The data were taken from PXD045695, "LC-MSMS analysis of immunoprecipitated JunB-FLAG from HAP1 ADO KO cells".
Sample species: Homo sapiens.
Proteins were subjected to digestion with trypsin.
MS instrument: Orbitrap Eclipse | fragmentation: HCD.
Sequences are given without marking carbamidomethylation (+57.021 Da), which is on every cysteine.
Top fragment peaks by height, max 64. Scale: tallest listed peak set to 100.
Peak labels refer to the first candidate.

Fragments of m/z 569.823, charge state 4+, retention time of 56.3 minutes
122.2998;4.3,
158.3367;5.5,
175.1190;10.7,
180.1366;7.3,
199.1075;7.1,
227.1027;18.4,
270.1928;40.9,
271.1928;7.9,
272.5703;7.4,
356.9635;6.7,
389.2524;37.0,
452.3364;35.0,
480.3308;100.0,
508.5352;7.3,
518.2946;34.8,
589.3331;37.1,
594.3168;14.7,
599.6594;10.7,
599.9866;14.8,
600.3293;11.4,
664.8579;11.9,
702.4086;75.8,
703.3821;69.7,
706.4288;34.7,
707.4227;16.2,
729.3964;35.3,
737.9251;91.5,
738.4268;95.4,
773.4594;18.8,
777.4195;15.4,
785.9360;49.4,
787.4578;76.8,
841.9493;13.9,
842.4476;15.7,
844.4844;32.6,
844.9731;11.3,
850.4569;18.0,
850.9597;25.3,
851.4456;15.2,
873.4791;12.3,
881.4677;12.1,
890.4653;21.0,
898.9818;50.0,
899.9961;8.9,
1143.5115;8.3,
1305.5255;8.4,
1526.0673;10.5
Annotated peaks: y(1) (175.1190) | y(3) (389.2524) | y(4) (518.2946) | y(5) (589.3331) | y(6) (703.3821) | y(8) (873.4791) | y(13)^2+ (729.3964) | y(14)^2+ (785.9360) | y(15)^2+ (850.4569) | y(16)^2+ (898.9818) | y(16)^3+ (599.6594) | b(2) (270.1928) | b(4) (480.3308) | b(6) (706.4288) | b(12)^2+ (702.4086) | b(13)^2+ (737.9251) | b(14)^2+ (787.4578) | b(15)^2+ (844.4844) | y(14)-NH3^2+ (777.4195) | y(15)-NH3^2+ (841.9493) | y(16)-NH3^2+ (890.4653) | a(4) (452.3364) | internal PE-CO (199.1075) | internal PE (227.1027) | b(13)^2+ M+1 (738.4268) | y(15)-NH3^2+ M+1 (842.4476) | y(15)^2+ M+1 (850.9597)
Candidates: {"RIPIPELEARIDAVNAETIR": "99%"}
Formula: C99H170N30O31
Calculated monoisotopic mass: 2275.2648 Da
Protein match: Mitochondrial-processing peptidase subunit beta (PMPCB, O75439)
Location: 432-451
Taxon: Homo sapiens
Neutral mass: 2275.263 Da